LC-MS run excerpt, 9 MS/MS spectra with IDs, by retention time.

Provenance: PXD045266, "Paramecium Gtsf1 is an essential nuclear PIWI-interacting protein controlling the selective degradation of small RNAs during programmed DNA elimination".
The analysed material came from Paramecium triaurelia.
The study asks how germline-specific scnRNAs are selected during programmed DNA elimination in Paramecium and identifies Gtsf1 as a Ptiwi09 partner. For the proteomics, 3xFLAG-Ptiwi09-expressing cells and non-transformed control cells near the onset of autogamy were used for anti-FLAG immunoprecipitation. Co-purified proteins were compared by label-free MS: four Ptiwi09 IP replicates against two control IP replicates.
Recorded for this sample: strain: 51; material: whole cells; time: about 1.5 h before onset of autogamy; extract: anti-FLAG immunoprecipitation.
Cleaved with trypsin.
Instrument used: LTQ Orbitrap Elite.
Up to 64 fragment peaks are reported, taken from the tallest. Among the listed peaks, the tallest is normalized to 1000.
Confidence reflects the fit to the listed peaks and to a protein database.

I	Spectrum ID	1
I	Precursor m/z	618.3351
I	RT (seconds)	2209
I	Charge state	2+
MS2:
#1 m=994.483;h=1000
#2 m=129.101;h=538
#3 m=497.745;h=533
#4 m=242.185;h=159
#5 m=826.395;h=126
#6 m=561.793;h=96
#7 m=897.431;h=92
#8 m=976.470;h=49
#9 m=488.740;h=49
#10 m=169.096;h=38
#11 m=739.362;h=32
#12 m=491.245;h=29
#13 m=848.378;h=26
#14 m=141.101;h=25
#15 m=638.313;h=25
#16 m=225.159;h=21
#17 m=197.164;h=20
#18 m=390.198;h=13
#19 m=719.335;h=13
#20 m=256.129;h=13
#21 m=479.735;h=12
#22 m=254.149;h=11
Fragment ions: y3+ +NEK 390.198, y4+ +T 491.245, y5+ +F 638.313, y6+ +T 739.362, y7+ +S 826.395, y8+ +A 897.431, y9+ +P 994.483, y9++ 497.745, y10++ +K 561.793, b2+ +LK 242.185, y1-H2O+ 129.101, y9-H2O+ 976.470, y9-H2O++ 488.740, b2-NH3+ 225.159, int PA-CO 141.101, int PA 169.096, int PAS 256.129
Proposed peptides:
  LKPASTFTNEK: very high
Precursor mass error: -0.1 ppm | Specificity: one end was not made by the enzyme

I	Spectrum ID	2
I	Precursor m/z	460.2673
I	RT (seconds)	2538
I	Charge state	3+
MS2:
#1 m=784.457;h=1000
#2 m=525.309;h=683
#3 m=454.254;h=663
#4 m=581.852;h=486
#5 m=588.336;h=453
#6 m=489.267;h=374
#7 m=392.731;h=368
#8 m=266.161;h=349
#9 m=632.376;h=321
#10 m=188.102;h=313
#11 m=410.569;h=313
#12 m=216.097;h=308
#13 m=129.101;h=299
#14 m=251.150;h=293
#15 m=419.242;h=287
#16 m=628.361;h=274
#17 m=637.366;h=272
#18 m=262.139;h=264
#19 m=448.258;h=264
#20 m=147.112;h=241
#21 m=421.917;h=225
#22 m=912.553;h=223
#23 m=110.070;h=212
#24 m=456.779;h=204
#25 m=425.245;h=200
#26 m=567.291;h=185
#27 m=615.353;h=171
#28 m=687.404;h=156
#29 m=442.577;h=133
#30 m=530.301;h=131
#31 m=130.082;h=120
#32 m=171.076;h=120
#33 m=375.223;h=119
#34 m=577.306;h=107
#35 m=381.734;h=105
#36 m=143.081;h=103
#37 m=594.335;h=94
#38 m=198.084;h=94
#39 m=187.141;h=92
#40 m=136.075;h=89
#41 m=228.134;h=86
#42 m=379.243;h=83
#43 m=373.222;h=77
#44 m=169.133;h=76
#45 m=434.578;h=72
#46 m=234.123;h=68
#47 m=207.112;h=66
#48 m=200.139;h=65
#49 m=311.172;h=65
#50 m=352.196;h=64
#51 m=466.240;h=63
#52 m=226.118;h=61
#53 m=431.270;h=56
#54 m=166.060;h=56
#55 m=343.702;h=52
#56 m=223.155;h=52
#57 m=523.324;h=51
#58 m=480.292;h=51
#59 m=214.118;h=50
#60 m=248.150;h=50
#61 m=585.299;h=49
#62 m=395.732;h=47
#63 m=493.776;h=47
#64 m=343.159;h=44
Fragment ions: y1+ +K 147.112, y2+ +D 262.139, y3+ +I 375.223, y4+ +N 489.267, y5+ +V 588.336, y6+ +V 687.404, y7+ +P 784.457, y7++ 392.731, y8+ +K 912.553, y8++ 456.779, y9++ +H 525.309, y10++ +L 581.852, y11++ +T 632.376, y11+++ 421.917, b2+ +NT 216.097, b4+ +LH 466.240, b5+ +K 594.335, b7++ +PV 395.732, y1-H2O+ 129.101, b2-H2O+ 198.084, b3-H2O+ 311.172, b5-NH3+ 577.306, b9-NH3++ 493.776, a2+ 188.102, prec-NH3+++ 454.254, int NI-CO 200.139, int VN 214.118, int LH-CO 223.155, int NI 228.134, int LH 251.150, int HK 266.161, int NID 343.159, int TLH 352.196, int LHK 379.243, int TLHK 480.292, int PVVNI 523.324, imm H 110.070
Proposed peptides:
  NTLHKPVVNIDK as its M+1 isotope: very high

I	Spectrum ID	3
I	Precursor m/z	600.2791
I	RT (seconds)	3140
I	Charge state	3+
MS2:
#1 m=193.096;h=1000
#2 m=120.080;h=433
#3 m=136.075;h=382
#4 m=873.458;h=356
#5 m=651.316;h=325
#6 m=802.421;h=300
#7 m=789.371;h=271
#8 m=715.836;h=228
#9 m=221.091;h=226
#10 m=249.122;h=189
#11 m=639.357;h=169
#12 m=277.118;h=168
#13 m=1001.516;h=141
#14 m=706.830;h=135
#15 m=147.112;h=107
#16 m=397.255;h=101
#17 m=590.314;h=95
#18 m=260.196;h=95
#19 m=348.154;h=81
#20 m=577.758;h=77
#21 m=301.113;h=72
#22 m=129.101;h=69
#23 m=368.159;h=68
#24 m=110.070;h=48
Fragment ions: y1+ +K 147.112, y2+ +I 260.196, y3+ +H 397.255, y5+ +NQ 639.357, y6+ +Y 802.421, y7+ +A 873.458, y8+ +Q 1001.516, y11++ +GNE 651.316, y12++ +E 715.836, y13++ +F 789.371, b2+ +GY 221.091, b3+ +F 368.159, y1-H2O+ 129.101, y12-H2O++ 706.830, a2+ 193.096, int FE-CO 249.122, int FE 277.118, int EGN 301.113, imm H 110.070, imm F 120.080, imm Y 136.075
Proposed peptides:
  GYFEGNEQAYNQHIK as its M+1 isotope: very high

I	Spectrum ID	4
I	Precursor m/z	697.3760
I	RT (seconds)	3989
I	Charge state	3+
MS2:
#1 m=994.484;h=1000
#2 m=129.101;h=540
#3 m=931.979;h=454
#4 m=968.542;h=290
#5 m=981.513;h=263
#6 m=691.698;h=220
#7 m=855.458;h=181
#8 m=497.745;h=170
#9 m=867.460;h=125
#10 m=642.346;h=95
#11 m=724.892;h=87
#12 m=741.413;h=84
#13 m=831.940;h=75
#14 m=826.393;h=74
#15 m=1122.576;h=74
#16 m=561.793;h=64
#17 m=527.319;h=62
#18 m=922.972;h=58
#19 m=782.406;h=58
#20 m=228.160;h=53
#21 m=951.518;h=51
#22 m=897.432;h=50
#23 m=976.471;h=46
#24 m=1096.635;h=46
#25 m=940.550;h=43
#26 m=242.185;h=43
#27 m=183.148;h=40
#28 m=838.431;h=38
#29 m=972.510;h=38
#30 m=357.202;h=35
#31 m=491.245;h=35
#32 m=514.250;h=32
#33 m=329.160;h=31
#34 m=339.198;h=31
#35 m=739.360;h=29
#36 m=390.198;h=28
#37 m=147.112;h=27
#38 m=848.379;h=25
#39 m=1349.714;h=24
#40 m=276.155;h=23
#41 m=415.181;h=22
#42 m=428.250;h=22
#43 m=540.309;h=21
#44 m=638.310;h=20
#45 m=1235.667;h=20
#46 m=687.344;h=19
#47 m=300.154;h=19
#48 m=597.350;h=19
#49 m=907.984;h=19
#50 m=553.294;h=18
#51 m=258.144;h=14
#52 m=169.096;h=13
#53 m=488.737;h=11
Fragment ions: y1+ +K 147.112, y2+ +E 276.155, y3+ +N 390.198, y4+ +T 491.245, y5+ +F 638.310, y6+ +T 739.360, y7+ +S 826.393, y8+ +A 897.432, y9+ +P 994.484, y9++ 497.745, y10+ +K 1122.576, y10++ 561.793, y11+ +L 1235.667, y12+ +N 1349.714, y13++ +V 724.892, y14++ +D 782.406, y15++ +V 831.940, y16++ +A 867.460, y17++ +E 931.979, y18++ +V 981.513, b4+ 428.250, b5+ +V 527.319, b6+ +D 642.346, b7+ +V 741.413, b8+ +N 855.458, b9+ +L 968.542, b10+ +K 1096.635, b11++ +P 597.350, b17++ 907.984, b18++ +E 972.510, y1-H2O+ 129.101, y2-H2O+ 258.144, y9-H2O+ 976.471, y9-H2O++ 488.737, y17-H2O++ 922.972, b3-H2O+ 339.198, b8-NH3+ 838.431, b9-NH3+ 951.518, b10-NH3++ 540.309, a9+ 940.550, prec-NH3+++ 691.698, int PA 169.096, int LK 242.185, int VEA 300.154, int EAVD 415.181
Proposed peptides:
  KVEAVDVNLKPASTFTNEK: very high
Precursor mass error: +0.3 ppm | Specificity: one end was not made by the enzyme

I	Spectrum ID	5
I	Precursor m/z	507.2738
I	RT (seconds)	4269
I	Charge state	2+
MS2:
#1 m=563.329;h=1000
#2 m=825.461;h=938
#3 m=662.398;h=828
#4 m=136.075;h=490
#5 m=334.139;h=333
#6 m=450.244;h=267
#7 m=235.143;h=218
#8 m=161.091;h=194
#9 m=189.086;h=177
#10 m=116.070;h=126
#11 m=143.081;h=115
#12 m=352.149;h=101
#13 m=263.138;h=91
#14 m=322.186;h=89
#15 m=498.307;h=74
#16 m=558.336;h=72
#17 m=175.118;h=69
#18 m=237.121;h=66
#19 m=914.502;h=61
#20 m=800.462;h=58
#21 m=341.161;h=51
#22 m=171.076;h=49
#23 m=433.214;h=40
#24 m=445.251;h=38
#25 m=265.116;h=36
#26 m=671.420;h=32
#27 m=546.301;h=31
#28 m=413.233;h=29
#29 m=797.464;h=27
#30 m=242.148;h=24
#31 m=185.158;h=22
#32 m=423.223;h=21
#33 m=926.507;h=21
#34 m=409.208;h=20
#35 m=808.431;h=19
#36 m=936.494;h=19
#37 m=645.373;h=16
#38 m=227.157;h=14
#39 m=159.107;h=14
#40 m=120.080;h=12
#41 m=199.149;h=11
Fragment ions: y1+ +R 175.118, y2+ +F 322.186, y3+ +Q 450.244, y4+ +L 563.329, y5+ +V 662.398, y6+ +Y 825.461, y6++ 413.233, y7+ +T 926.507, b2+ +ST 189.086, b3+ +Y 352.149, y5-NH3+ 645.373, y6-NH3+ 808.431, b2-H2O+ 171.076, b3-H2O+ 334.139, a2+ 161.091, int YV-CO 235.143, int TY-CO 237.121, int LQ 242.148, int YV 263.138, int TY 265.116, imm F 120.080, imm Y 136.075
Proposed peptides:
  STYVLQFR: very high
Precursor mass error: -1.1 ppm | Specificity: one end was not made by the enzyme

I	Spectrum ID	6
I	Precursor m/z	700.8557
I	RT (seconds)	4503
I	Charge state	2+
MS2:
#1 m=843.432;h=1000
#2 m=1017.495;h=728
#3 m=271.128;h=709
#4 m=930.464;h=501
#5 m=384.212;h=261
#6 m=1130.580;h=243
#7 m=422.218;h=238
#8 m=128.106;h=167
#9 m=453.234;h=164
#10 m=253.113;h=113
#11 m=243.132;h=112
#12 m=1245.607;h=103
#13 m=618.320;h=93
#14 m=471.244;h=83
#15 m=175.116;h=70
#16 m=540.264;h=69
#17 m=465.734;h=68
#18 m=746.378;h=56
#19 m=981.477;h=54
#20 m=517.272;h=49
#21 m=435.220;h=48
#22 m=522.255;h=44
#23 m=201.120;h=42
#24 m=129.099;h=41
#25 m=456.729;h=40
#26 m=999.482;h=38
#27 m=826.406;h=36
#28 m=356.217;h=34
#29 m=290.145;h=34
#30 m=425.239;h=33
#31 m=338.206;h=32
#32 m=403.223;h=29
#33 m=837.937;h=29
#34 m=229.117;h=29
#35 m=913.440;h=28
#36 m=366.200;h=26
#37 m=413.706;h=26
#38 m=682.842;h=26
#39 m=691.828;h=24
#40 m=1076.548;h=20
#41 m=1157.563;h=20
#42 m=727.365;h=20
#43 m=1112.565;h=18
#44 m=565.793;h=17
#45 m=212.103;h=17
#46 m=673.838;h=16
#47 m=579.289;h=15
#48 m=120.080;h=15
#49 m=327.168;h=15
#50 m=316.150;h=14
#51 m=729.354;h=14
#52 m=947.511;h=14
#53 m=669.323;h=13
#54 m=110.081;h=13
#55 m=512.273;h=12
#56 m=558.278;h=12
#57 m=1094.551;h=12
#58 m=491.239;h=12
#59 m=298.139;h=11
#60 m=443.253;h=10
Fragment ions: y1+ +R 175.116, y2+ +D 290.145, y4+ +NL 517.272, y5+ +T 618.320, y6+ +Q 746.378, y7+ +P 843.432, y7++ 422.218, y8+ +S 930.464, y8++ 465.734, y9+ +S 1017.495, y10+ +L 1130.580, y10++ 565.793, y11+ +D 1245.607, b2+ +(+42.01)-LD 271.128, b3+ +L 384.212, b4+ +S 471.244, b5+ +S 558.278, y6-NH3+ 729.354, y7-NH3+ 826.406, y7-NH3++ 413.706, y8-NH3+ 913.440, y8-H2O++ 456.729, y9-H2O+ 999.482, y10-H2O+ 1112.565, b3-H2O+ 366.200, b4-H2O+ 453.234, b5-H2O+ 540.264, a1+ 128.106, a2+ 243.132, a3+ 356.217, a4+ 443.253, int DL 229.117, int DLS-H2O 298.139, int DLS 316.150, int PQT 327.168, int PQTNLD 669.323
Proposed peptides:
  (+42.01)-LDLSSPQTNLDR: high
Precursor mass error: +1.8 ppm

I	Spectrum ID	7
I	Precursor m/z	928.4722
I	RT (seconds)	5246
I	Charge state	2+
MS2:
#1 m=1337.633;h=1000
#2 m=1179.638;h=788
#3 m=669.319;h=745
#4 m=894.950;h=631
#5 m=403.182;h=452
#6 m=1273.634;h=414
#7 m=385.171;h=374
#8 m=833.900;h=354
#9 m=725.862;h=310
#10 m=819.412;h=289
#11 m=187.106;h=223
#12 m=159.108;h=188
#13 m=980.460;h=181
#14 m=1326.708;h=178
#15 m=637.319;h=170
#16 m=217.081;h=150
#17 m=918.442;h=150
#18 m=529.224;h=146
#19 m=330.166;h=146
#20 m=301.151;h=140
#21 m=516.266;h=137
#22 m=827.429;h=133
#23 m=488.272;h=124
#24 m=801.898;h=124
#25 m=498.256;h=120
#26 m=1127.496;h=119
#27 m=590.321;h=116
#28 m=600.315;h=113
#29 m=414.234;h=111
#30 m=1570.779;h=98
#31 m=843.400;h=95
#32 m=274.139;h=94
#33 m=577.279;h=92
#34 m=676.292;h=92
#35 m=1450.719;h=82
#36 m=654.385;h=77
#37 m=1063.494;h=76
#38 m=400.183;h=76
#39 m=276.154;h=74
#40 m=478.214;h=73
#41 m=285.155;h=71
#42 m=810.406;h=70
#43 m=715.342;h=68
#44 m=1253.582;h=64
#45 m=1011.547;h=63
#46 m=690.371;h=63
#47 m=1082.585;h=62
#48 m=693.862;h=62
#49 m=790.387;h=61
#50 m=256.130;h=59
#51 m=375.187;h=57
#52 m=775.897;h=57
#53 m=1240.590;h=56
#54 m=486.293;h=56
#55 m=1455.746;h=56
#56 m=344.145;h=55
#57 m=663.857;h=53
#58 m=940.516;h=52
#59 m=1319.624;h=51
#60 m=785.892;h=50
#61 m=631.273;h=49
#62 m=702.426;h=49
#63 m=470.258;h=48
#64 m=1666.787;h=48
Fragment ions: y2+ +EK 276.154, y4+ +SD 478.214, y5+ +V 577.279, y6+ +I 690.371, y7+ +H 827.429, y8+ +I 940.516, y9+ +A 1011.547, y10+ +A 1082.585, y11+ +P 1179.638, y11++ 590.321, y12+ +F 1326.708, y12++ 663.857, y13+ +E 1455.746, y14+ +D 1570.779, y14++ 785.892, b3+ +ANV 285.155, b4+ +D 400.183, b5+ +E 529.224, b6+ +F 676.292, b15++ 790.387, y7-NH3+ 810.406, int VDE 344.145
Proposed peptides:
  ANVDEFPAAIHIVSDEK as its M+1 isotope: high

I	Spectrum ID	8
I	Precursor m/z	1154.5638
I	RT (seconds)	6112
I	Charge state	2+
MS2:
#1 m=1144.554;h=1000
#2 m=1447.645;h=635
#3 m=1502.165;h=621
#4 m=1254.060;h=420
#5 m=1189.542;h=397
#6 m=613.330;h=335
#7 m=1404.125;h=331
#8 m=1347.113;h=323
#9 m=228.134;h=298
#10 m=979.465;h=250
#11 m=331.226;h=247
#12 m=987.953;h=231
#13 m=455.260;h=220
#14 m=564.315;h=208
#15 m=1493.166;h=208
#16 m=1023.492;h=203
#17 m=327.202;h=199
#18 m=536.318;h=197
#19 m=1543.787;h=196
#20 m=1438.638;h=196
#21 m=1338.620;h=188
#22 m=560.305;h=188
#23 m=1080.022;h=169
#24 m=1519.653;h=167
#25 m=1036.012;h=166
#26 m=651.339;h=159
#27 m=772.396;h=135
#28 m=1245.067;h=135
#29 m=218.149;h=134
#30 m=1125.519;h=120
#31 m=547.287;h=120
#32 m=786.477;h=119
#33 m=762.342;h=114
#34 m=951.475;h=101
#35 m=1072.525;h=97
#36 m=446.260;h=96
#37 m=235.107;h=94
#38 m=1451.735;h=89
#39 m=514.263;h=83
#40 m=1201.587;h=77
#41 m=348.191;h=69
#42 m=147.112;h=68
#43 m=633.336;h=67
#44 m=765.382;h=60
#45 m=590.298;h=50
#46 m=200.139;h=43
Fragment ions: y1+ +K 147.112, y2+ +A 218.149, y4+ +DL 446.260, y5+ +N 560.305, y7+ +LI 786.477, y13+ 1543.787, y13++ 772.396, y17++ 979.465, y18++ +I 1036.012, b2+ +SF 235.107, b3+ +I 348.191, b5+ +NQ 590.298, b7+ +GD 762.342, b13+ 1519.653, b17++ 987.953, b19++ +LA 1080.022, y2-H2O+ 200.139, prec-NH3++ 1144.554, int REDL 514.263
Proposed peptides:
  SFINQGDWGNREDLINDLAK as its M+3 isotope: very high

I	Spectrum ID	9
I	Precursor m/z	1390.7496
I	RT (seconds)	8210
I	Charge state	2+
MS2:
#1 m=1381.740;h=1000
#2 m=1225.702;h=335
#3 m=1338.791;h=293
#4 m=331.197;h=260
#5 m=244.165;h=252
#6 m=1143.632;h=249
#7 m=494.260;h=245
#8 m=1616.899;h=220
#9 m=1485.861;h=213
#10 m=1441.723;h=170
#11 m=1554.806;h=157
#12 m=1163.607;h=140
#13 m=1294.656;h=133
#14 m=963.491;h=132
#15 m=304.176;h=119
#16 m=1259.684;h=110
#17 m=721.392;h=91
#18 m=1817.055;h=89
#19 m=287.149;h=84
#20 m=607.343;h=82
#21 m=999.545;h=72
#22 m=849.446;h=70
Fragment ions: y2+ +PK 244.165, y3+ +S 331.197, y4+ +Y 494.260, y5+ +I 607.343, y6+ +N 721.392, y7+ +Q 849.446, y8+ +N 963.491, y10+ +SL 1163.607, y11+ +M 1294.656, y12+ +F 1441.723, y13+ +L 1554.806, b2+ +FR 304.176, b8+ 999.545, b10+ +LI 1225.702, b11+ +L 1338.791, b12+ +F 1485.861, b13+ +M 1616.899, b19++ 1143.632, b2-NH3+ 287.149, b21-H2O++ 1259.684, prec-NH3++ 1381.740
Proposed peptides:
  FRPQLQTQLILFMSLNQNIYSPK as its M+1 isotope: very high